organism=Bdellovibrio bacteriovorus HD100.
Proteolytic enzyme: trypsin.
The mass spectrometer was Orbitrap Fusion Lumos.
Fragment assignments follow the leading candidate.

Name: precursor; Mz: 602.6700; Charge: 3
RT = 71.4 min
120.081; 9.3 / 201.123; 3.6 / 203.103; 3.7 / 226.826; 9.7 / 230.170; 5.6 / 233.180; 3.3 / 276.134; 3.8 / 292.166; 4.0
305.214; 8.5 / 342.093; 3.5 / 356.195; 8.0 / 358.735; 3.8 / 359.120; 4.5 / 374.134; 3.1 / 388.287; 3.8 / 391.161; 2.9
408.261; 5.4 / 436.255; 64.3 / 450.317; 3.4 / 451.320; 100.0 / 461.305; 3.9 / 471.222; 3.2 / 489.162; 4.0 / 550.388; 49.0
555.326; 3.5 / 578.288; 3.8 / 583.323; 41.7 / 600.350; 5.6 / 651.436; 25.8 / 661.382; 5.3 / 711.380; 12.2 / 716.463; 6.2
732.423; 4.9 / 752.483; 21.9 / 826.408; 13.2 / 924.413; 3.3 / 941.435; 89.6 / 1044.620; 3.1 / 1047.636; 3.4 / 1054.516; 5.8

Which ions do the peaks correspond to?
451.320 [y1 +K(+304.21)], 550.388 [y2 +V], 651.436 [y3 +T], 752.483 [y4 +T], 436.255 [b1 +(+304.21)-M], 583.323 [b2 +F], 711.380 [b3 +Q], 826.408 [b4 +D], 941.435 [b5 +D], 1054.516 [b6 +I], 924.413 [b5-NH3], 408.261 [a1], 555.326 [a2], 201.123 [int. TV], 203.103 [int. TT], 276.134 [int. FQ], 359.120 [int. QDD], 391.161 [int. FQD], 120.081 [immonium F], 305.214 [tag ion]

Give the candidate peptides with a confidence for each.
(+304.21)-MFQDDITTVK(+304.21) (99%)